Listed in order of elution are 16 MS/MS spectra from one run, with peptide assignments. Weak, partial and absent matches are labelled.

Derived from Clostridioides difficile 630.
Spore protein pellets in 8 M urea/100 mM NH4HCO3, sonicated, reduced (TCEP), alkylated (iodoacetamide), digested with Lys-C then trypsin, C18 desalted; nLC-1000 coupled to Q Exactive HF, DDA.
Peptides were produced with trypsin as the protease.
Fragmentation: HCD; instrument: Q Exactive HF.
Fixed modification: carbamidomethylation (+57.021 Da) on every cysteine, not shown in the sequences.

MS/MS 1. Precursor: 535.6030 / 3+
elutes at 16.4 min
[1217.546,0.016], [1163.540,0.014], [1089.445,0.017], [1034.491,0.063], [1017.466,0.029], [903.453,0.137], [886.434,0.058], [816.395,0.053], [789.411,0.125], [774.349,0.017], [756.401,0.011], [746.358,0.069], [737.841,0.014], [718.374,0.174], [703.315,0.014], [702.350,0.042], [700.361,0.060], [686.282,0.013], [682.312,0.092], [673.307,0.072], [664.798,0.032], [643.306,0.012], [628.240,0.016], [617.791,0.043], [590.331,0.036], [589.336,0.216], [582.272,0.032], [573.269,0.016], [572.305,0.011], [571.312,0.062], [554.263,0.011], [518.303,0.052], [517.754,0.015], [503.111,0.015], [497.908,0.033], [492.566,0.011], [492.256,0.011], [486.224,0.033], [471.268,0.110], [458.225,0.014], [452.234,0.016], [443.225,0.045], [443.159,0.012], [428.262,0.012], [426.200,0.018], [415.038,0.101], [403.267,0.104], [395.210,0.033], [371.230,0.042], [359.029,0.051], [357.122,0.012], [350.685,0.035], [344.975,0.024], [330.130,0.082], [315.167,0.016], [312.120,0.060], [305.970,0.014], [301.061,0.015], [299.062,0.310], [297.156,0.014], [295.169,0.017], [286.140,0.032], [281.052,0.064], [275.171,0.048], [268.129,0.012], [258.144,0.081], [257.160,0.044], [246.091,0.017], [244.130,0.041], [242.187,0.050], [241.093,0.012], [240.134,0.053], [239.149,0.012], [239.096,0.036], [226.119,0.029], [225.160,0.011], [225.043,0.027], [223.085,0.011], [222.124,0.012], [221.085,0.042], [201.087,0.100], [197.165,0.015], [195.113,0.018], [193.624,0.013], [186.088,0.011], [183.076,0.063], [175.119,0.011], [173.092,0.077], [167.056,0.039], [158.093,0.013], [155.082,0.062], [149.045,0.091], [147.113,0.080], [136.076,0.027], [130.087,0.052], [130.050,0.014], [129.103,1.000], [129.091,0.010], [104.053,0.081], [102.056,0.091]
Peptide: IKEAEMNAEADKQK (99%)
Elemental formula: C66H113N19O25S
Calculated mass: 1603.7876 Da
Peak assignments:
  102.056 immonium E
  104.053 immonium M
  129.103 y1-H2O
  130.087 y1-NH3
  147.113 y1
  158.093 int(NA-CO)
  173.092 int(EA-CO)
  183.076 int(EA-H2O)
  186.088 int(NA)
  193.624 y3-NH3 2+
  201.087 int(EA)
  225.160 b2-NH3
  242.187 b2
  244.130 int(DK)
  246.091 int(MN)
  257.160 y2-H2O
  258.144 y2-NH3
  275.171 y2
  295.169 y5 2+
  312.120 int(EAE-H2O)
  315.167 int(ADK)
  330.130 int(EAE)
  350.685 y6-H2O 2+
  371.230 b3
  395.210 y7 2+
  403.267 y3
  443.225 y8-H2O 2+
  452.234 y8 2+
  458.225 int(KEAE)
  497.908 y13 3+
  517.754 y9 2+
  571.312 b5
  572.305 y5-NH3
  573.269 y10-H2O 2+
  582.272 y10 2+
  589.336 y5
  617.791 y11 2+
  673.307 y12-H2O 2+
  682.312 y12 2+
  700.361 y6-H2O
  702.350 b6
  718.374 y6
  737.841 y13-NH3 2+
  746.358 y13 2+
  789.411 y7
  816.395 b7
  886.434 y8-NH3
  903.453 y8
  1017.466 y9-NH3
  1034.491 y9
  1163.540 y10
  1217.546 y11-NH3

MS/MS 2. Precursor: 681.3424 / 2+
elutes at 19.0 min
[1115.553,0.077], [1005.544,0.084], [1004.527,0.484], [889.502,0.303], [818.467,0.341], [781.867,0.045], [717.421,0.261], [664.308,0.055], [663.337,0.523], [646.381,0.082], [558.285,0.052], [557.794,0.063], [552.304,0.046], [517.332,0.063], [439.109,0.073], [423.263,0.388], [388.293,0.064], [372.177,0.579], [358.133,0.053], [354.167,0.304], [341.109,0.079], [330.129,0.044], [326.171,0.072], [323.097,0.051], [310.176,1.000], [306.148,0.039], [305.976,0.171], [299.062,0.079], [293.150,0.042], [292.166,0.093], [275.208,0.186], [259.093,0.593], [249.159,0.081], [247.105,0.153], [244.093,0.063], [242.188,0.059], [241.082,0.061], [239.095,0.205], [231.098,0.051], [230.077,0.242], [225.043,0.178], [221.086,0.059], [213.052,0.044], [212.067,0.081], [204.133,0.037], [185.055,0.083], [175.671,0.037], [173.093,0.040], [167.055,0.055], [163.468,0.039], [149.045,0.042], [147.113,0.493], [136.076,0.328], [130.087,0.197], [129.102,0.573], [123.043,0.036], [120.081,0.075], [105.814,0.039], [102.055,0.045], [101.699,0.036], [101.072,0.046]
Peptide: unidentified
A peptide near this m/z would explain some peaks: DNQDATAEELKK (2+), giving y1 147.113, b2 230.077, y2 275.208, b3 358.133, y3 388.293, y4 517.332, y5 646.381, y7 818.467, y8 889.502, y9 1004.527

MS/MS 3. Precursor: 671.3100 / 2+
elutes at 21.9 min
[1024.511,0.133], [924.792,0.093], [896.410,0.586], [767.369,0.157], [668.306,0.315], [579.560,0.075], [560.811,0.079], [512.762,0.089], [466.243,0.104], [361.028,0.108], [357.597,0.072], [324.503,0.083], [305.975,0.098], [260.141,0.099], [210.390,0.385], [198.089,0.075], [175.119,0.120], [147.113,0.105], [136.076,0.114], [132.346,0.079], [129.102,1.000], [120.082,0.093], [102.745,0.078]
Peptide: GEMKEVSDGYAR (98%)
Elemental formula: C55H88N16O21S
Calculated mass: 1340.6031 Da
Peak assignments:
  136.076 immonium Y
  175.119 y1
  466.243 y4
  512.762 y9 2+
  668.306 y6
  767.369 y7
  896.410 y8
  1024.511 y9

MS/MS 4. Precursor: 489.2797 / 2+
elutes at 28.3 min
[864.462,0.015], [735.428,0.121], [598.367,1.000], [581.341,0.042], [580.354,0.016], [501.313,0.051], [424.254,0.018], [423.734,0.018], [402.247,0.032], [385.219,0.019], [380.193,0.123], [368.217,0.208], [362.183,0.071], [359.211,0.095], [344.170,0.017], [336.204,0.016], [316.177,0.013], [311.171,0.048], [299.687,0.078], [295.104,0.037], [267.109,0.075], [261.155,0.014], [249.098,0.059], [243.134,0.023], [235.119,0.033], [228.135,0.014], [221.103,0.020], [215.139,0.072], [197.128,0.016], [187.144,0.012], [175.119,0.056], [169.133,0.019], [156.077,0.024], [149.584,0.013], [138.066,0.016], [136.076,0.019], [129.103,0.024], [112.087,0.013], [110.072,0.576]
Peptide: none found

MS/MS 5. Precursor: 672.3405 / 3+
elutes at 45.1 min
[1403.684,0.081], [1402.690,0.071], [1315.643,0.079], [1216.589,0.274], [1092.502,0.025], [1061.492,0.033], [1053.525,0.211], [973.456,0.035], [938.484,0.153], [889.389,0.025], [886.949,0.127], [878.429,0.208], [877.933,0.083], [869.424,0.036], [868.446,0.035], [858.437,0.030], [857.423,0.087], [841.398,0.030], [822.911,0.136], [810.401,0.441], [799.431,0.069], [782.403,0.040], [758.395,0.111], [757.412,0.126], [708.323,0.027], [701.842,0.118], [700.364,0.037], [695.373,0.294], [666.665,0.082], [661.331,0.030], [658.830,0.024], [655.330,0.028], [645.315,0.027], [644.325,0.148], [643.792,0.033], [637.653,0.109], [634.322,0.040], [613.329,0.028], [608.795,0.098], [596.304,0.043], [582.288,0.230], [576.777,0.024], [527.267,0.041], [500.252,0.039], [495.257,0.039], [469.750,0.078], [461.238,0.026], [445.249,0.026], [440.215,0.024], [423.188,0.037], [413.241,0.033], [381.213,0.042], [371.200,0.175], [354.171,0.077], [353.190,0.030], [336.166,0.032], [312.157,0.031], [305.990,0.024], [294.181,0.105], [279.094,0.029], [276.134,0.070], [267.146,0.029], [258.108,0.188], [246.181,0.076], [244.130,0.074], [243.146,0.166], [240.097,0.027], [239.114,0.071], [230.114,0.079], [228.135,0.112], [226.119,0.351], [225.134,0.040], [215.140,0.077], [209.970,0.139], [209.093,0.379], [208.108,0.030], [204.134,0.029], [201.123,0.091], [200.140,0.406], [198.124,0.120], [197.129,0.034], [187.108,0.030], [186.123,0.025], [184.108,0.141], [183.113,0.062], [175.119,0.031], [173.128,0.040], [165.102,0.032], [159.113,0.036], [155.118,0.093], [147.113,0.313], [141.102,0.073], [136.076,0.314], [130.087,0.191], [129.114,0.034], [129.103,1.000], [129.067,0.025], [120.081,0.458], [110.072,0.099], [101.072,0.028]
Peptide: NKQEISVYDKDISNSFK (99%)
Elemental formula: C88H139N23O31
Calculated mass: 2014.0007 Da
Peak assignments:
  101.072 immonium Q
  120.081 immonium F
  129.103 y1-H2O
  130.087 y1-NH3
  136.076 immonium Y
  147.113 y1
  159.113 int(SV-CO)
  173.128 int(IS-CO)
  183.113 int(IS-H2O)
  187.108 int(SV)
  201.123 int(IS)
  225.134 b2-H2O
  226.119 b2-NH3
  230.114 int(QE-CO)
  240.097 int(QE-H2O)
  243.146 b2
  244.130 int(DK)
  258.108 int(QE)
  294.181 y2
  353.190 b3-H2O
  354.171 b3-NH3
  371.200 b3
  381.213 y3
  461.238 y8-NH3 2+
  469.750 y8 2+
  495.257 y4
  500.252 b4
  527.267 y9 2+
  582.288 y5
  596.304 b5-NH3
  608.795 y10 2+
  613.329 b5
  666.665 prec-NH3 3+
  695.373 y6
  700.364 b6
  701.842 y12 2+
  758.395 y13 2+
  782.403 b7-NH3
  799.431 b7
  810.401 y7
  822.911 y14 2+
  877.933 y15-H2O 2+
  878.429 y15-NH3 2+
  886.949 y15 2+
  938.484 y8
  1053.525 y9
  1216.589 y10
  1315.643 y11
  1402.690 y12
  1403.684 y12 13C

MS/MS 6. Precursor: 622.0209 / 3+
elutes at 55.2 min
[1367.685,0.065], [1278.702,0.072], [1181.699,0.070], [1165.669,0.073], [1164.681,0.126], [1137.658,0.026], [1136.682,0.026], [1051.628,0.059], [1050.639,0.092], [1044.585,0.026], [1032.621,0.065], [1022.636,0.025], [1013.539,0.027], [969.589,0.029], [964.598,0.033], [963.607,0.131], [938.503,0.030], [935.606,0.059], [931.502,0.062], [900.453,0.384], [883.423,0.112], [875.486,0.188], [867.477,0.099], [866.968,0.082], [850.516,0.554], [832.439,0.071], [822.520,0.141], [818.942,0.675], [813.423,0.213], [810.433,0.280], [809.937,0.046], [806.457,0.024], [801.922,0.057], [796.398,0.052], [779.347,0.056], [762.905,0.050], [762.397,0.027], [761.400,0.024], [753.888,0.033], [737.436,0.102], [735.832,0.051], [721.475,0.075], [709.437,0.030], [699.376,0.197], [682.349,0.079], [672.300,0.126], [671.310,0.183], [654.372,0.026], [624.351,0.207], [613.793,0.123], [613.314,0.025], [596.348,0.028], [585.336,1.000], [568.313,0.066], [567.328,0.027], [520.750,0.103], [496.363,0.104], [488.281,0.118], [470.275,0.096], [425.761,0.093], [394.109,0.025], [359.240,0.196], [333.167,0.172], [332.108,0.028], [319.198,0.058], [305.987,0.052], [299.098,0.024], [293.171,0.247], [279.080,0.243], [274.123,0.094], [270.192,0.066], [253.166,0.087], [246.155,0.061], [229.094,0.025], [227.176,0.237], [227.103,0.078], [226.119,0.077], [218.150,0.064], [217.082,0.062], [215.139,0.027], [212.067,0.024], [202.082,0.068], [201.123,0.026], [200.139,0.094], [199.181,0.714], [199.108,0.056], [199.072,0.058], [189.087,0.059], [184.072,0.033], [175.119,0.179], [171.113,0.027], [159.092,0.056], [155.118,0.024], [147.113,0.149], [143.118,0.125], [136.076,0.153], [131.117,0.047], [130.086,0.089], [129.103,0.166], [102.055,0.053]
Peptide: unidentified

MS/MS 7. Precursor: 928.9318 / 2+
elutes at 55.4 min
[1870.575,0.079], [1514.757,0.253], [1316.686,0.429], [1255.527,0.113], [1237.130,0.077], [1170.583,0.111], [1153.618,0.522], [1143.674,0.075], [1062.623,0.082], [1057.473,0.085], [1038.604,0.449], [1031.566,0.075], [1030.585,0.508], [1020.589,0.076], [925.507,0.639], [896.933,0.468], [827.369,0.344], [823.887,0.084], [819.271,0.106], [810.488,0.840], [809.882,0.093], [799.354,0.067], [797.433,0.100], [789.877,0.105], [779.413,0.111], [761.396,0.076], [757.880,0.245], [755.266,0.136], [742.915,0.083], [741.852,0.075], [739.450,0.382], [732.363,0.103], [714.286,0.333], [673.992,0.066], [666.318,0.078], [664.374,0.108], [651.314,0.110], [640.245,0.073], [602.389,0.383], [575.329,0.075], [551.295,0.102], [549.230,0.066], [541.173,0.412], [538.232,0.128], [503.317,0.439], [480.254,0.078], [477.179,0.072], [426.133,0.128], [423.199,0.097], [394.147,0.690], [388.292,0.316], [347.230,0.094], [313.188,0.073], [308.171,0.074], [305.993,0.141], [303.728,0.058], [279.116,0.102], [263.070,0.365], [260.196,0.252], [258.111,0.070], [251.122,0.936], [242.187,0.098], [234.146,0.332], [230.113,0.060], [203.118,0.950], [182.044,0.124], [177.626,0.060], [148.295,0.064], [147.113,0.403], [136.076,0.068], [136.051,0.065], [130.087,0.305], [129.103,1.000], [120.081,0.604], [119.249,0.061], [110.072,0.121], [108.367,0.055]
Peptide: FMDM[Oxidation]YDLDAHVDKIK (99%)
Elemental formula: C82H125N19O26S2
Calculated mass: 1855.8485 Da
Peak assignments:
  110.072 immonium H
  120.081 immonium F
  129.103 y1-H2O
  130.087 y1-NH3
  136.076 immonium Y
  147.113 y1
  242.187 y2-H2O
  251.122 a2
  260.196 y2
  263.070 int(DM[Oxidation])
  279.116 b2
  308.171 int(AHV)
  388.292 y3
  394.147 b3
  423.199 int(DAHV)
  426.133 int(DM[Oxidation]Y)
  477.179 b4-CH4SO
  480.254 int(HVDK)
  503.317 y4
  541.173 b4
  602.389 y5
  640.245 b5-CH4SO
  732.363 y12 2+
  739.450 y6
  755.266 b6-CH4SO
  757.880 y13-CH4SO 2+
  789.877 y13 2+
  810.488 y7
  819.271 b6
  896.933 prec-CH4SO 2+
  925.507 y8
  1020.589 y9-H2O
  1038.604 y9
  1153.618 y10
  1316.686 y11
  1514.757 y13-CH4SO

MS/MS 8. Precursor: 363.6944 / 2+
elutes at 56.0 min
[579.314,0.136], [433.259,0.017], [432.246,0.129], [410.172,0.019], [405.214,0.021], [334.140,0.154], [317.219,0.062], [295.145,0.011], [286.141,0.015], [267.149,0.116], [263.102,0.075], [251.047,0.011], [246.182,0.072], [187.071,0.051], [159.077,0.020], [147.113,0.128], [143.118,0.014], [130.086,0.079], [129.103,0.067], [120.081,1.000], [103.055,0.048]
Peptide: not identified

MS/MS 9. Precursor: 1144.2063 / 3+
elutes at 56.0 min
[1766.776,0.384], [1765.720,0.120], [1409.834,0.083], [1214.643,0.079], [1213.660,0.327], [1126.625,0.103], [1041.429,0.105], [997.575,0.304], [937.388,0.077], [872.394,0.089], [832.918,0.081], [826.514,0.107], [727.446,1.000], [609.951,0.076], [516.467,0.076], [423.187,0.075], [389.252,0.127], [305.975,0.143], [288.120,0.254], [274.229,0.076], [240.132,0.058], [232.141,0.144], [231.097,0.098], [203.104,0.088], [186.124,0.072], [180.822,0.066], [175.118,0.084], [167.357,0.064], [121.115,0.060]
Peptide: unidentified

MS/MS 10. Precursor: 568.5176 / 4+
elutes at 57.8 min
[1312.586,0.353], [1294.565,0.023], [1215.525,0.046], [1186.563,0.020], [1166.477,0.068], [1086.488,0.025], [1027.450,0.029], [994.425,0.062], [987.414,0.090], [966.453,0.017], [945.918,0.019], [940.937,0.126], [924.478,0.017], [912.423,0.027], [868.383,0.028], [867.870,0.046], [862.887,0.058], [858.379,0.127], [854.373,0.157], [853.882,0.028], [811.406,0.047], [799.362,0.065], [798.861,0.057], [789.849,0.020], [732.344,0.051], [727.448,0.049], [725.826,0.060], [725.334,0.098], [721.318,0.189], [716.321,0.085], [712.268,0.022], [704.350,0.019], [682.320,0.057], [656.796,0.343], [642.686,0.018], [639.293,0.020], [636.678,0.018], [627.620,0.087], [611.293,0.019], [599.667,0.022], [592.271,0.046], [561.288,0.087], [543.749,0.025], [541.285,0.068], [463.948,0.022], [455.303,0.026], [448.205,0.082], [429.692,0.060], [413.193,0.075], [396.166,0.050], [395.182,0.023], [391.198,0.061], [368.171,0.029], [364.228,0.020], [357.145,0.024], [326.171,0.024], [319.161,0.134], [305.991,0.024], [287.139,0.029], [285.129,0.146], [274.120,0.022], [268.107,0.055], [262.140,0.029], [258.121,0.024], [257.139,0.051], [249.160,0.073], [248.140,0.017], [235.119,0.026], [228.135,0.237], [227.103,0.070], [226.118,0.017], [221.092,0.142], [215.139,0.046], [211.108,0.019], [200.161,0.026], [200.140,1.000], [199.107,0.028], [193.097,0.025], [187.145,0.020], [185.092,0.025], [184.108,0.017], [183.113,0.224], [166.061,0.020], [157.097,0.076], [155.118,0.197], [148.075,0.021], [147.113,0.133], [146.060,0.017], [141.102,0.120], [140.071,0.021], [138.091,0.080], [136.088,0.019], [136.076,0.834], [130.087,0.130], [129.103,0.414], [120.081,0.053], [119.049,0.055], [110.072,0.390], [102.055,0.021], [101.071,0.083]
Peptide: NLYGVQFHPEVEHCLEGDK (99%)
Elemental formula: C100H147N27O32S
Calculated mass: 2270.0426 Da
Peak assignments:
  101.071 immonium Q
  102.055 immonium E
  110.072 immonium H
  120.081 immonium F
  129.103 y1-H2O
  130.087 y1-NH3
  136.076 immonium Y
  147.113 y1
  157.097 int(GV)
  193.097 int(YG-CO)
  199.107 int(PE-CO)
  200.140 a2
  211.108 b2-NH3
  221.092 int(YG)
  227.103 int(PE)
  228.135 b2
  235.119 int(HP)
  262.140 y2
  274.120 int(CL)
  319.161 y3
  326.171 int(PEV)
  391.198 b3
  413.193 int(QFH)
  429.692 y7 2+
  448.205 y4
  543.749 y9 2+
  561.288 y5
  592.271 int(PEVEH)
  627.620 y16 3+
  656.796 y11 2+
  716.321 y12-H2O 2+
  721.318 y6
  725.334 y12 2+
  789.849 y13-H2O 2+
  798.861 y13 2+
  799.362 y13 2+ 13C
  853.882 y14-H2O 2+
  854.373 y14-NH3 2+
  858.379 y7
  862.887 y14 2+
  912.423 b15 2+
  940.937 y16 2+
  987.414 y8
  1086.488 y9
  1215.525 y10
  1294.565 y11-H2O
  1312.586 y11

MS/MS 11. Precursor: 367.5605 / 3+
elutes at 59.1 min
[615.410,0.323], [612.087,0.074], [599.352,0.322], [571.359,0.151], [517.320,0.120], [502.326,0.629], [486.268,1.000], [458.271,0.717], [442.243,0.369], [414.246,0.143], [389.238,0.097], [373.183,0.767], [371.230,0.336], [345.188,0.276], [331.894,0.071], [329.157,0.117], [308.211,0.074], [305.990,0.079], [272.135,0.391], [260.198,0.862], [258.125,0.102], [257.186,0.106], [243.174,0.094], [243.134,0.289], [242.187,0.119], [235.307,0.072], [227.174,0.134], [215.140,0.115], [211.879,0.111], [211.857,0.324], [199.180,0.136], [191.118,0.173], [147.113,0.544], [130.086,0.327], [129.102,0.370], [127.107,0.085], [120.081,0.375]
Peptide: unidentified

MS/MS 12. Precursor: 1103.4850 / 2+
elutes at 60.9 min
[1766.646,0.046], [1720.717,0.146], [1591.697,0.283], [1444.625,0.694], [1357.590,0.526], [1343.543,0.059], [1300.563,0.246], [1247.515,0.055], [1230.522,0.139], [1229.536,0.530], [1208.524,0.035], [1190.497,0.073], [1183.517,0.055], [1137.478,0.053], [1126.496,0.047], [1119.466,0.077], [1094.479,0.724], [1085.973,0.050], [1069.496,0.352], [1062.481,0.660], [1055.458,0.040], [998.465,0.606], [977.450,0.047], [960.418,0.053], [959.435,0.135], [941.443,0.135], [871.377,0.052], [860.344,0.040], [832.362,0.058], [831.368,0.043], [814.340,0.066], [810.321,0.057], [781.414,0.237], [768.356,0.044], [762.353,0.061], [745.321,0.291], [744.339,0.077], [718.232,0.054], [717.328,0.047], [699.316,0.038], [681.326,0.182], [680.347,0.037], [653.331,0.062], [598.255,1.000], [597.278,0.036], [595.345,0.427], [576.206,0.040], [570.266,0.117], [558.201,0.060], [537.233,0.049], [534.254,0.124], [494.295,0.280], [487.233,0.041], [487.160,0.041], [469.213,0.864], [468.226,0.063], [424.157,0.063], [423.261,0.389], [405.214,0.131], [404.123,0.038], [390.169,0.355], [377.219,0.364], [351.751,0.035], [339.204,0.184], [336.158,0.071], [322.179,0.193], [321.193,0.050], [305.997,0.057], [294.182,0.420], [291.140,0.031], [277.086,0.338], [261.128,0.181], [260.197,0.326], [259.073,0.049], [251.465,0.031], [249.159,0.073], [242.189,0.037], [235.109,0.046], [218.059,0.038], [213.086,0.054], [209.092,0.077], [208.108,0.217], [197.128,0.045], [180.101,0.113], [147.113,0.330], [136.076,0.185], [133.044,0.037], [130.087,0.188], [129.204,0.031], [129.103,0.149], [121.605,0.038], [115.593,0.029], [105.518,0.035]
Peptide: QPLM[Oxidation]EFSGACAGCGETAYIK (99%)
Elemental formula: C93H144N24O32S3
Calculated mass: 2204.9541 Da
Peak assignments:
  129.103 y1-H2O
  130.087 y1-NH3
  133.044 immonium C(cam)
  136.076 immonium Y
  147.113 y1
  208.108 b2-H2O
  209.092 b2-NH3
  218.059 int(GC)
  235.109 int(FS)
  242.189 y2-H2O
  259.073 int(M[Oxidation]E-H2O)
  260.197 y2
  261.128 int(LM[Oxidation])
  277.086 int(M[Oxidation]E)
  321.193 b3-H2O
  322.179 b3-NH3
  336.158 int(TAY)
  339.204 b3
  390.169 int(LM[Oxidation]E)
  404.123 int(GCGE)
  423.261 y3
  424.157 int(M[Oxidation]EF)
  468.226 b4-H2O
  469.213 b4-NH3
  494.295 y4
  595.345 y5
  597.278 b5-H2O
  598.255 b5-NH3
  744.339 b6-H2O
  745.321 b6-NH3
  762.353 b6
  781.414 y7
  831.368 b7-H2O
  832.362 b7-NH3
  941.443 y8
  959.435 b9-H2O
  960.418 b9-NH3
  977.450 b9
  998.465 y9
  1069.496 y10
  1094.479 prec-H2O 2+
  1119.466 b10-H2O
  1137.478 b10
  1190.497 b11-H2O
  1208.524 b11
  1229.536 y11
  1247.515 b12-H2O
  1300.563 y12
  1357.590 y13
  1444.625 y14
  1591.697 y15
  1720.717 y16

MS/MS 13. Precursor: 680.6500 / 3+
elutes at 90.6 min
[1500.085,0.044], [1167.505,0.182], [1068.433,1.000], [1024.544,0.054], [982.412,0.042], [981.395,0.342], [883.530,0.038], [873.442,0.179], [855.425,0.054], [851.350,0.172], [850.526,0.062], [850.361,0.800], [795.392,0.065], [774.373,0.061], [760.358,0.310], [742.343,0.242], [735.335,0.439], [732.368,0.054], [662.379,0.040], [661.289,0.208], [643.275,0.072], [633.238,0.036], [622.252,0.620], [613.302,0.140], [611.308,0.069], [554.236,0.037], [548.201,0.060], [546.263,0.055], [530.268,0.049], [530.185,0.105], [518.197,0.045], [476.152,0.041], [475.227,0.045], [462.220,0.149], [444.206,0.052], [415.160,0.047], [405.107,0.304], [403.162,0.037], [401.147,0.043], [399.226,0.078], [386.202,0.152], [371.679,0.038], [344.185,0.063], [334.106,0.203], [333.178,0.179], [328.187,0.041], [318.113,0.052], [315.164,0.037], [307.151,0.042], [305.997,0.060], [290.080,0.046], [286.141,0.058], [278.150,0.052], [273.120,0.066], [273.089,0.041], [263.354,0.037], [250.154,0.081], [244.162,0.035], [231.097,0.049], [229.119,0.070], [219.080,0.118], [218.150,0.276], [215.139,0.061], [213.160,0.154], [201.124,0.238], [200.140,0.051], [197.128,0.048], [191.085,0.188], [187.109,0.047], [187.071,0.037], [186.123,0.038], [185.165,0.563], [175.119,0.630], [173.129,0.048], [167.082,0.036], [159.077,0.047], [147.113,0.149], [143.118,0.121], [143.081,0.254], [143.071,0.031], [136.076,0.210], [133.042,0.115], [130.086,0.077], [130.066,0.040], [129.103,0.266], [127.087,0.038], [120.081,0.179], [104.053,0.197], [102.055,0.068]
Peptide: IVDAMTELVSMDICEDAK (99%)
Elemental formula: C84H142N20O32S3
Calculated mass: 2038.9261 Da
Peak assignments:
  102.055 immonium E
  104.053 immonium M
  129.103 y1-H2O
  130.086 y1-NH3
  133.042 immonium C(cam)
  147.113 y1
  159.077 int(DA-CO)
  185.165 a2
  187.071 int(DA)
  187.109 int(VS)
  191.085 int(SM-CO)
  200.140 y2-H2O
  201.124 y2-NH3
  213.160 b2
  218.150 y2
  219.080 int(SM)
  229.119 int(DI)
  231.097 int(TE)
  286.141 int(VDA)
  290.080 int(CE)
  315.164 y3-H2O
  318.113 int(DAM)
  328.187 b3
  333.178 y3
  334.106 int(SMD)
  344.185 int(TEL)
  399.226 b4
  405.107 int(CED)
  444.206 y4-H2O
  462.220 y4
  530.268 b5
  613.302 b6-H2O
  622.252 y5
  735.335 y6
  742.343 b7-H2O
  760.358 b7
  850.361 y7
  855.425 b8-H2O
  873.442 b8
  981.395 y8
  1068.433 y9
  1167.505 y10

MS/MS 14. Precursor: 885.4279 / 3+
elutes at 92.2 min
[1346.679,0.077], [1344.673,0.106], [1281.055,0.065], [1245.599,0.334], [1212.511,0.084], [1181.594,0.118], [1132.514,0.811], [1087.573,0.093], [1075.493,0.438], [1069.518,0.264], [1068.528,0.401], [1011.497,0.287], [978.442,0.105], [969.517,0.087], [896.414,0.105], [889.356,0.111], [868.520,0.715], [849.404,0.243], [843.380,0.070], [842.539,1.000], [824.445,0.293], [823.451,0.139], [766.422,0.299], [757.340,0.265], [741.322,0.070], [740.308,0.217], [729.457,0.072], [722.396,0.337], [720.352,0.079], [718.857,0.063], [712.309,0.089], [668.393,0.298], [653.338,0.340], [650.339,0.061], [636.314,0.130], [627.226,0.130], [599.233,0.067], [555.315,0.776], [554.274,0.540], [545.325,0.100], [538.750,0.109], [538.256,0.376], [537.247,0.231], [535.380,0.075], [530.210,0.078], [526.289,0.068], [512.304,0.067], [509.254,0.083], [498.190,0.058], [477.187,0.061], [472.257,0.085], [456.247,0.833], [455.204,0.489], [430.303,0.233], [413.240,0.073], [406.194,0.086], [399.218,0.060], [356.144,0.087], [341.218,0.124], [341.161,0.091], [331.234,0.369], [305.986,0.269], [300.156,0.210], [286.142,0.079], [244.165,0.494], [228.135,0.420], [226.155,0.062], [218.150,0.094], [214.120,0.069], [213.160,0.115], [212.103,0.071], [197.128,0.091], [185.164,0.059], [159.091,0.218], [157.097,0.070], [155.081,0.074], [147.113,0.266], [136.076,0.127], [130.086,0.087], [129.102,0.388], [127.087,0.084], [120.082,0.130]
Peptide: GDIEDNLPGWNVVIGPEESM[Oxidation]ELPK (99%)
Elemental formula: C116H180N28O41S
Calculated mass: 2653.2581 Da
Peak assignments:
  129.102 y1-H2O
  130.086 y1-NH3
  147.113 y1
  159.091 immonium W
  226.155 y2-H2O
  244.165 y2
  286.142 b3
  341.161 int(PGW)
  356.144 int(PEE)
  455.204 int(PGWN)
  530.210 b5
  538.256 y9 2+
  554.274 int(PGWNV)
  627.226 b6-NH3
  653.338 int(PGWNVV)
  720.352 y6
  740.308 b7-NH3
  757.340 b7
  849.404 y7
  978.442 y8
  1011.497 y9-CH4SO
  1068.528 y10-CH4SO
  1075.493 y9
  1132.514 y10
  1245.599 y11
  1344.673 y12

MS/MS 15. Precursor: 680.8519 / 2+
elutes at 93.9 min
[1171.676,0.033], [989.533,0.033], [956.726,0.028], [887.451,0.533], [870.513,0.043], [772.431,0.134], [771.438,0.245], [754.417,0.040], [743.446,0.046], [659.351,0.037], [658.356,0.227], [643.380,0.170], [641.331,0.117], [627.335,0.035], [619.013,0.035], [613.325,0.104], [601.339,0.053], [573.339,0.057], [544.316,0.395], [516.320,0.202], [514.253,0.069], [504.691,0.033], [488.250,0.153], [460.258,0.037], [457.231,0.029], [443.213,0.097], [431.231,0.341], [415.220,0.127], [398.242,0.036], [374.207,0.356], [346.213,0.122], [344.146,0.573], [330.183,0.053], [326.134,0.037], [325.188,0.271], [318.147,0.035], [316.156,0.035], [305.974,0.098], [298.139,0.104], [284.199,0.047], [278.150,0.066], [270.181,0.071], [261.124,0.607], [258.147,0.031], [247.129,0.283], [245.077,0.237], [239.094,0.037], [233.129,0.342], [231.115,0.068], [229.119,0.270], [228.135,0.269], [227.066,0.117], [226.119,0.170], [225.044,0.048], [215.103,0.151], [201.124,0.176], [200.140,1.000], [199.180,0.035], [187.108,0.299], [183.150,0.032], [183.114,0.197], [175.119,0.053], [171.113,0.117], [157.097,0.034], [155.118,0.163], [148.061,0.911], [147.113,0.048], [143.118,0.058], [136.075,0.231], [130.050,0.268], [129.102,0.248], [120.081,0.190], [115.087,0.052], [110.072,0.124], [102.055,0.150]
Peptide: NLPYIGIVEDVE (98%)
Elemental formula: C62H97N13O21
Calculated mass: 1359.6922 Da
Peak assignments:
  102.055 immonium E
  130.050 y1-H2O
  136.075 immonium Y
  143.118 int(IG-CO)
  148.061 y1
  171.113 int(IG)
  187.108 int(DV-CO)
  200.140 a2
  215.103 int(DV)
  227.066 int(ED-H2O)
  228.135 b2
  229.119 y2-H2O
  233.129 int(PY-CO)
  245.077 int(ED)
  247.129 y2
  261.124 int(PY)
  270.181 int(GIV)
  284.199 int(IGI)
  325.188 b3
  344.146 y3-H2O
  374.207 int(LPY)
  431.231 int(PYIG)
  443.213 int(VEDV)
  457.231 int(IVED)
  460.258 a4
  488.250 b4
  544.316 int(PYIGI)
  573.339 a5
  601.339 b5
  641.331 b6-NH3
  643.380 int(PYIGIV)
  658.356 b6
  743.446 a7
  754.417 b7-NH3
  771.438 b7
  870.513 b8

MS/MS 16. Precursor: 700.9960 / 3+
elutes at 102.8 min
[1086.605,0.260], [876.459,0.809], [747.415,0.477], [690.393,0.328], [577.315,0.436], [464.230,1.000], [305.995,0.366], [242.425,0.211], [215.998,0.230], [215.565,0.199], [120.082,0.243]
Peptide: CVDTSM[Oxidation]GFTPLEGLIMGTR (90%)
Elemental formula: C88H145N23O30S3
Calculated mass: 2099.9690 Da
Peak assignments:
  120.082 immonium F
  464.230 y4
  577.315 y5
  690.393 y6
  747.415 y7
  876.459 y8
  1086.605 y10